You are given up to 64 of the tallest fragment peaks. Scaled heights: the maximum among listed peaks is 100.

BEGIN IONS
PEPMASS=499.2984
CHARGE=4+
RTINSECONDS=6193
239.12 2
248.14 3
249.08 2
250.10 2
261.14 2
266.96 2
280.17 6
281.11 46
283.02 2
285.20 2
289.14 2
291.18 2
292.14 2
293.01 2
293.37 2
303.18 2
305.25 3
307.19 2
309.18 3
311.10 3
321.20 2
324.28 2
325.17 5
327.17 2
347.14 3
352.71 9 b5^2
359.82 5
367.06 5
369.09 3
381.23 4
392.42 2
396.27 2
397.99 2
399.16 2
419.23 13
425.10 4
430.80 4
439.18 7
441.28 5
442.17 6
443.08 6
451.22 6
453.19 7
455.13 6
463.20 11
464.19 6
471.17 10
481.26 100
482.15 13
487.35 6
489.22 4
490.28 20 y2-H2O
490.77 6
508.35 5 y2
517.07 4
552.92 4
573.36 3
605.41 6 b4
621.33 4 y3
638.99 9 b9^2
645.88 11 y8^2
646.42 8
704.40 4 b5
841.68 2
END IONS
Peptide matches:
- (+304.21)-TAAGVWSWLPLGK(+304.21) (very likely)
Calculated monoisotopic mass: 1993.1646 Da; Explained intensity: 15%; Cleavages seen: 5 of 12; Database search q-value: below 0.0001; Protein match: Proline--tRNA ligase (proS, A0A291QGY0); Location: 39-51; Organism: Streptomyces formicae; Measured neutral mass: 1993.164 Da; Order not shown by the fragments: T1-G4, W6-L9, G12-K13

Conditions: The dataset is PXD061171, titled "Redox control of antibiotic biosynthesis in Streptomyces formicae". This one is from Streptomyces formicae. Sample conditions: material: whole-cell biomass; medium: SFM agar; time: 5 days growth. Protein digestion was performed with trypsin. Acquisition: CID on Orbitrap Eclipse. The fragment scans are low resolution (about ±0.5 m/z).